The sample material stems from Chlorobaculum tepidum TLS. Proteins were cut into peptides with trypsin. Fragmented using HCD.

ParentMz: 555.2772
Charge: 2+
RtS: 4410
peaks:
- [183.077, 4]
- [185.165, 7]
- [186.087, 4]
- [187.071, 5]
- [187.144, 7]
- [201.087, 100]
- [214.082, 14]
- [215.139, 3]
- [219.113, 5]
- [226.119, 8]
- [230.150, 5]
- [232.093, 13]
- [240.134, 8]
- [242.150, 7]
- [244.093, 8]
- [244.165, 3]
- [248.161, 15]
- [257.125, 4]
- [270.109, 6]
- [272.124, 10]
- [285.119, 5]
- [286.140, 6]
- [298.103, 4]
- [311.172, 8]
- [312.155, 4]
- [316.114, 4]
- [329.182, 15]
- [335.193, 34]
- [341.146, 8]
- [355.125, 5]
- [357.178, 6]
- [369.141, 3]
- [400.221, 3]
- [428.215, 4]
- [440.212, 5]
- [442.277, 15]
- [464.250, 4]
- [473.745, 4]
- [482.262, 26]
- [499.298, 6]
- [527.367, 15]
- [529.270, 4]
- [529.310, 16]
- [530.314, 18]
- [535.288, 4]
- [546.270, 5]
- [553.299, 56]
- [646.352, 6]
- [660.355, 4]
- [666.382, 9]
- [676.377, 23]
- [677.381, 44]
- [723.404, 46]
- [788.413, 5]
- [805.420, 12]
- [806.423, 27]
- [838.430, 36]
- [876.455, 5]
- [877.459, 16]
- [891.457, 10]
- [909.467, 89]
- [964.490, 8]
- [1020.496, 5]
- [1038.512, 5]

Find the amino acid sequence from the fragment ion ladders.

The neutral mass calculated from the precursor m/z 555.2772 and charge 2+ is 1108.540 Da.

From the C-terminus, the y series, with water plus one proton (19.018) as its origin:
y2 248.161: +229.143 = a gap, perhaps K + T
y3 335.193: +87.032 = S
y4 482.262: +147.069 = F
y5 553.299: +71.037 = A
y6 666.382: +113.083 = L/I
y7 723.404: +57.022 = G
y8 838.430: +115.026 = D
y9 909.467: +71.037 = A
y10 1038.512: +129.045 = E
Spacing between the final y ion and MH+: 71.04 = A

For the b series, read from the N-terminus and start from a proton (1.007):
b2 201.087: +200.080 = a gap, perhaps A + E, or C + P
b3 272.124: +71.037 = A

The steps fix AEADGLAFS(229.143 Da), where a mass stands for residues that they leave open. Any L could be I.

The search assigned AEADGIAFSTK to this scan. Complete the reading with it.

229.143 Da is TK, whose residues add up to 229.143.
The peptide's calculated mass is 1108.540 Da.

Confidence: 99%
Matched peaks:
mz,ion
201.087,b_2
909.467,y_9
553.299,y_5
723.404,y_7
838.430,y_8
335.193,y_3
482.262,y_4
248.161,y_2
272.124,b_3
891.457,y_9-H2O
666.382,y_6
244.093,ADG internal
242.150,GIA internal
286.140,DGI internal
357.178,ADGI internal
230.150,y_2-H2O
1038.512,y_10
187.071,AD internal
219.113,AF internal
546.270,precursor-H2O^2
1020.496,y_10-H2O
183.077,b_2-H2O
298.103,EAD-H2O internal
464.250,y_4-H2O
535.288,y_5-H2O
316.114,EAD internal
369.141,b_4-H2O
Another precursor seems to contribute: SGSAEFSGPLR (2+, m/z 554.28): b_3 232.093, y_4 442.277, y_5 529.310, y_6 676.377, y_7 805.420, y_8 876.455